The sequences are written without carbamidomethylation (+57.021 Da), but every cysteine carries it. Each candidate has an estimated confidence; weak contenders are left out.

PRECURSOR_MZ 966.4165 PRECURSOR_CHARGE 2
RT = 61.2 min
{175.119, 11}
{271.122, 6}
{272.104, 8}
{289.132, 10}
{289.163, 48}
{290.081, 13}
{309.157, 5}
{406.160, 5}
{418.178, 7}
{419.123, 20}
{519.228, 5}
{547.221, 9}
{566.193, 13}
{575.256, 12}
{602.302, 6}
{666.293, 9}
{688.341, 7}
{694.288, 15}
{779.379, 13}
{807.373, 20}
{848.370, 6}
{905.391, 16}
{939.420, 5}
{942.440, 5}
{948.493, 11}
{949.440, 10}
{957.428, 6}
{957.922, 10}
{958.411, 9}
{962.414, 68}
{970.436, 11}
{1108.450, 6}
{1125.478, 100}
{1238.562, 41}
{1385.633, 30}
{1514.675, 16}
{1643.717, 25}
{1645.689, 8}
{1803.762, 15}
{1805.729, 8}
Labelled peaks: 175.119: y1; 271.122: b2-H2O; 272.104: b2-NH3; 289.132: b2; 289.163: y2; 290.081: int(CE); 406.160: int(EEF); 418.178: b3; 419.123: int(CEE); 519.228: a4; 547.221: b4; 566.193: int(CEEF); 575.256: y5; 666.293: a5; 688.341: y6; 694.288: b5; 779.379: a6; 807.373: b6; 848.370: y7; 905.391: y8; 942.440: a7; 957.428: p-H2O^2; 957.922: p-H2O^2 M+1; 962.414: y9; 970.436: b7; 1108.450: y10-NH3; 1125.478: y10; 1238.562: y11; 1385.633: y12; 1514.675: y13; 1643.717: y14; 1803.762: y15
Possible sequences:
  KCEEFIYGGCLGNDNR: 90%
Molecular formula: C80H122N24O28S2 | Cleavages seen: 13 of 15 | Observed mass: 1930.818 Da | Residues whose order the peaks leave open: G12-D14

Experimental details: Species: Bombyx mori. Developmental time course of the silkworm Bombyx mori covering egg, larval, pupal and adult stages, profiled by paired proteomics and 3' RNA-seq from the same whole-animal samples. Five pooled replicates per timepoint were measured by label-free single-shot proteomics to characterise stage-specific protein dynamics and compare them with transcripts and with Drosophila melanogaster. Recorded for this sample: material: whole animal; time: pupa, day 3 post-pupation; stage: pupa. Digest: trypsin. The instrument in this experiment was Orbitrap Exploris 480; ions were fragmented by HCD.